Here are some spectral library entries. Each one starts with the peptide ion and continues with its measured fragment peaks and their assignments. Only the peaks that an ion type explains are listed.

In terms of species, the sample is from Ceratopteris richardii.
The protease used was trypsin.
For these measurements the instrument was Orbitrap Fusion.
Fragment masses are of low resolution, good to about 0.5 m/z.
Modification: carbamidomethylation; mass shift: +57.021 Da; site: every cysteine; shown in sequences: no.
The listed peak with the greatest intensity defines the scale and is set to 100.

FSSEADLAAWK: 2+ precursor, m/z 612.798
MZ=207.0|INT=10 [a(2)]
MZ=235.0|INT=28 [b(2)]
MZ=333.2|INT=12 [y(2)]
MZ=404.2|INT=22 [y(3)]
MZ=433.1|INT=8 [b(4)-H2O]
MZ=451.1|INT=13 [b(4)]
MZ=475.0|INT=25 [y(4)]
MZ=476.1|INT=9 [y(4) iso1]
MZ=495.8|INT=26 [y(9)²⁺]
MZ=588.2|INT=24 [y(5)]
MZ=589.2|INT=12 [y(5) iso1]
MZ=603.4|INT=88 [precursor-H2O²⁺]
MZ=637.1|INT=8 [b(6)]
MZ=703.2|INT=39 [y(6)]
MZ=704.3|INT=18 [y(6) iso1]
MZ=750.0|INT=12 [b(7)]
MZ=756.3|INT=17 [y(7)-H2O]
MZ=774.3|INT=46 [y(7)]
MZ=775.2|INT=22 [y(7) iso1]
MZ=821.1|INT=9 [b(8)]
MZ=892.3|INT=10 [b(9)]
MZ=903.2|INT=20 [y(8)]
MZ=904.2|INT=11 [y(8) iso1]
MZ=990.2|INT=100 [y(9)]
MZ=991.2|INT=54 [y(9) iso1]
MZ=1077.3|INT=17 [y(10)]
MZ=1078.2|INT=21 [b(10)]
MZ=1079.2|INT=10 [b(10) iso1]
Assignment confidence: confident

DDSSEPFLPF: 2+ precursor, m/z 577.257
MZ=263.0|INT=46 [y(2)]
MZ=318.0|INT=3 [b(3)]
MZ=376.1|INT=7 [y(3)]
MZ=404.9|INT=2 [b(4)]
MZ=515.9|INT=24 [b(5)-H2O]
MZ=516.9|INT=8 [b(5)-H2O iso1]
MZ=534.0|INT=80 [b(5)]
MZ=535.0|INT=18 [b(5) iso1]
MZ=568.3|INT=20 [precursor-H2O²⁺]
MZ=620.1|INT=100 [y(5)]
MZ=621.1|INT=45 [y(5) iso1]
MZ=778.2|INT=8 [b(7)]
MZ=779.1|INT=5 [b(7) iso1]
MZ=873.2|INT=6 [b(8)-H2O]
MZ=891.1|INT=83 [b(8)]
MZ=892.2|INT=38 [b(8) iso1]
Assignment confidence: confident

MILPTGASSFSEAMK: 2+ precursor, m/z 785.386
MZ=245.1|INT=8 [b(2)]
MZ=358.3|INT=10 [b(3)]
MZ=565.3|INT=2 [y(5)]
MZ=598.0|INT=9 [y(12)-H2O²⁺]
MZ=606.9|INT=100 [y(12)²⁺]
MZ=613.4|INT=3 [b(6)]
MZ=663.5|INT=66 [y(13)²⁺]
MZ=684.5|INT=7 [b(7)]
MZ=771.5|INT=4 [b(8)]
MZ=776.6|INT=12 [precursor-H2O²⁺]
MZ=799.4|INT=4 [y(7)]
MZ=886.4|INT=8 [y(8)]
MZ=887.4|INT=3 [y(8) iso1]
MZ=957.5|INT=5 [y(9)]
MZ=1014.5|INT=8 [y(10)]
MZ=1015.4|INT=3 [y(10) iso1]
MZ=1115.6|INT=4 [y(11)]
MZ=1116.6|INT=2 [y(11) iso1]
MZ=1194.6|INT=2 [y(12)-H2O]
MZ=1212.5|INT=92 [y(12)]
MZ=1213.5|INT=47 [y(12) iso1]
MZ=1325.6|INT=11 [y(13)]
MZ=1326.6|INT=7 [y(13) iso1]
MZ=1423.7|INT=3 [b(14)]
MZ=1424.6|INT=2 [b(14) iso1]
Assignment confidence: confident